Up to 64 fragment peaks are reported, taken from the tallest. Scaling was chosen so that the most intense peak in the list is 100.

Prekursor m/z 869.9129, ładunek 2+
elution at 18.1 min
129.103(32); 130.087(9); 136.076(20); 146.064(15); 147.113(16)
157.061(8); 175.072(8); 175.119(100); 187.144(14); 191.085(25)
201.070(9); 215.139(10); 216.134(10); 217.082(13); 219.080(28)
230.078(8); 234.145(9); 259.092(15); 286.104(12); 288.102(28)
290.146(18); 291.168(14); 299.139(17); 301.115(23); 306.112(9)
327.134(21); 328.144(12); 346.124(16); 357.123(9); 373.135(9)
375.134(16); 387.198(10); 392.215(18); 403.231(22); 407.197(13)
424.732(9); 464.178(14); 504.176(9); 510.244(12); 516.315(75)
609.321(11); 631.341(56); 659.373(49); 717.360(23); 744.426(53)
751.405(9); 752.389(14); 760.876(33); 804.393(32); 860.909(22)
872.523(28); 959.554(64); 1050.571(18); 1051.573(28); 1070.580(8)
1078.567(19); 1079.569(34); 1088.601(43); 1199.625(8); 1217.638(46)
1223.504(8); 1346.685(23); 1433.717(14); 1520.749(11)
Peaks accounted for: y(1)+ +R 175.119; y(2)+ +D 290.146; y(3)+ +L 403.231; y(4)+ +L 516.315; y(5)+ +D 631.341; y(6)+ +I 744.426; y(7)+ +K 872.523; y(8)+ +S 959.554; y(9)+ +E 1088.601; y(10)+ +E 1217.638; y(10)++ 609.321; y(11)+ +E 1346.685; y(12)+ +S 1433.717; y(12)++ 717.360; y(13)+ +S 1520.749; y(13)++ 760.876; y(14)++ +S 804.393; b(2)+ +MS 219.080; b(3)+ +S 306.112; b(11)+ 1223.504; y(9)-H2O+ 1070.580; y(10)-H2O+ 1199.625; b(2)-H2O+ 201.070; b(3)-H2O+ 288.102; b(4)-H2O+ 375.134; b(5)-H2O+ 504.176; a(2)+ 191.085; prec-H2O++ 860.909; SS-H2O internal 157.061; SS internal 175.072; SK internal 216.134; SE internal 217.082; EE internal 259.092; SEE internal 346.124
Sequence: MSSSEEESKIDLLDR - 0.99
Formula: C70H119N19O30S
Calculated mass: 1737.8091 Da
Intensity explained: 64%
Bonds covered: 14 of 14
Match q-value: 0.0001
From protein: Tyrosine--tRNA ligase, cytoplasmic (YARS1, P54577)
Protein positions: 223-237
Precursor neutral mass: 1737.811 Da
Order taken from the database: none
Apparently also in the isolation window: RVHLMNPMVPGLTGSK/2 at m/z 868.97, with y(1)+ 147.113; y(2)+ 234.145; y(3)+ 291.168; y(4)+ 392.215; y(7)+ 659.373; b(6)+ 751.405; b(9)+ 1078.567

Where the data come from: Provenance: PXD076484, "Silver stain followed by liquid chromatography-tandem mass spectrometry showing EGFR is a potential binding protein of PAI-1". Derived from Homo sapiens. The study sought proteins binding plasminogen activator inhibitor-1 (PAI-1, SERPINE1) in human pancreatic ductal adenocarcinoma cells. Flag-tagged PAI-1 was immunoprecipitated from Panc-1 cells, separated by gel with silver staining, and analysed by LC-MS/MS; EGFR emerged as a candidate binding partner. Conditions of this sample: strain: Panc-1; material: pancreatic ductal adenocarcinoma cells; treatment: pull-down with bait Flag-PAI-1; extract: anti-Flag immunoprecipitate. Protease for the digest: trypsin. Instrument = Q Exactive Plus; fragmentation = HCD.